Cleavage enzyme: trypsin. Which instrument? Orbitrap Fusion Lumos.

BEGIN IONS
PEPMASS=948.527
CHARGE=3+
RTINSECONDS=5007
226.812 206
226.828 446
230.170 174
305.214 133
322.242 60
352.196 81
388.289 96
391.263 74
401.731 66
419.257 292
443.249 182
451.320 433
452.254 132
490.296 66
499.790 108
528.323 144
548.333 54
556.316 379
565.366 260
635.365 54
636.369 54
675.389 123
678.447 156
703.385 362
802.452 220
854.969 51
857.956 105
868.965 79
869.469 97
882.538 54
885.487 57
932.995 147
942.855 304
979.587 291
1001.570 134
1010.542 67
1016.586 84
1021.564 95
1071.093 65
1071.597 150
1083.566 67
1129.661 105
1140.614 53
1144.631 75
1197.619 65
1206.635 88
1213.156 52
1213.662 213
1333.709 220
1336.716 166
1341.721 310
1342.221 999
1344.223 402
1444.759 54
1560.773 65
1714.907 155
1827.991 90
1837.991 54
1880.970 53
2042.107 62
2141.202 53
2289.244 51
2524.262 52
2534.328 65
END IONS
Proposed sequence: (+304.21)-NHFVTILGTIQGEQPGFINK(+304.21) and a sodium ion in place of a proton (+21.982 Da), position not fixed by the fragments
Confidence: strong
Precursor neutral mass: 2842.559 Da
Assigned peaks:
305.21: tag ion
352.20: b3^2
391.26: a1
401.73: b4^2
419.26: b1
443.25: b5-18^2
451.32: y1
452.25: b5^2
490.30: y6^2
499.79: b6-18^2
528.32: a2
548.33: y2-17
556.32: b2
565.37: y2
635.37: b9-18^2
675.39: a3
678.45: y3
703.39: b3
802.45: b4
857.96: y13^2
868.97: b13^2
869.47: b13^2+i
882.54: y5
885.49: b5-18
933.00: b14^2
942.86: parent-17^3
979.59: y6
1016.59: b6
1021.56: y16^2
1071.09: y17^2
1071.60: y17^2+i
1083.57: b17^2
1129.66: b7
1144.63: y18^2
1213.16: y19^2
1714.91: y13
1827.99: y14
2042.11: y16
2141.20: y17